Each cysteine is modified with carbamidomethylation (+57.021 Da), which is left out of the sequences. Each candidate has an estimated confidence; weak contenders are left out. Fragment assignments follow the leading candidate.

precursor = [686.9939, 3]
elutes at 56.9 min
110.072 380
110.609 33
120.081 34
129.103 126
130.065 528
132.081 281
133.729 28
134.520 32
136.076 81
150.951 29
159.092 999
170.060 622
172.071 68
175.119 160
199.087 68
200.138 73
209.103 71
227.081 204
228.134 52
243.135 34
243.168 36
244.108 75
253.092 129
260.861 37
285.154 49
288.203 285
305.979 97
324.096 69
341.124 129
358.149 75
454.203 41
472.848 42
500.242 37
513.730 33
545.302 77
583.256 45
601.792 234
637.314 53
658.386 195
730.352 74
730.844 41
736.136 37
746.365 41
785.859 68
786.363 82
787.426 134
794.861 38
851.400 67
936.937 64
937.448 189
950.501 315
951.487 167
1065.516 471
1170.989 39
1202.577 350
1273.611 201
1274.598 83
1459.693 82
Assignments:
| m/z | ion |
|---|---|
| 175.119 | y1+ +R |
| 288.203 | y2+ +L |
| 545.302 | y4+ +QE |
| 658.386 | y5+ +L |
| 787.426 | y6+ +E |
| 950.501 | y7+ +Y |
| 1065.516 | y8+ +D |
| 1202.577 | y9+ +H |
| 601.792 | y9++ |
| 1273.611 | y10+ +A |
| 637.314 | y10++ |
| 1459.693 | y11+ +W |
| 730.352 | y11++ |
| 794.861 | y12++ +E |
| 851.400 | y13++ +I |
| 936.937 | y15++ +GN |
| 244.108 | b2+ +WG |
| 358.149 | b3+ +N |
| 786.363 | b6+ +IEW |
| 785.859 | y12-H2O++ |
| 341.124 | b3-NH3+ |
| 454.203 | b4-NH3+ |
| 583.256 | b5-NH3+ |
| 172.071 | internal GN |
| 200.138 | internal NI-CO |
| 209.103 | internal AH |
| 228.134 | internal NI |
| 243.135 | internal IE |
| 253.092 | internal HD |
| 285.154 | internal GNI |
| 110.072 | imm H |
| 136.076 | imm Y |
| 159.092 | imm W |
Leading candidate: WGNIEWAHDYELQELR
Estimated probability: 99%
Modifications: none
Mass error: +0.2 ppm
Backbone bonds with an ion: 14 of 15
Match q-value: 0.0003
Source protein: ATP synthase mitochondrial F1 complex assembly factor 2 (ATPAF2, Q8N5M1)
Residues: 248-263
Measured neutral mass: 2057.960 Da
Residues whose order the peaks leave open: Q13-E14

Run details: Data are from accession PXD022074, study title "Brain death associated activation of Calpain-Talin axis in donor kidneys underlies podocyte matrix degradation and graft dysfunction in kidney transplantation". The sample was obtained from Homo sapiens. Recorded for this sample: run type: fraction series; material: kidney cortex biopsy, pooled; fraction: gel slice 19. Enzyme: trypsin. MS/MS acquired on Q Exactive HF.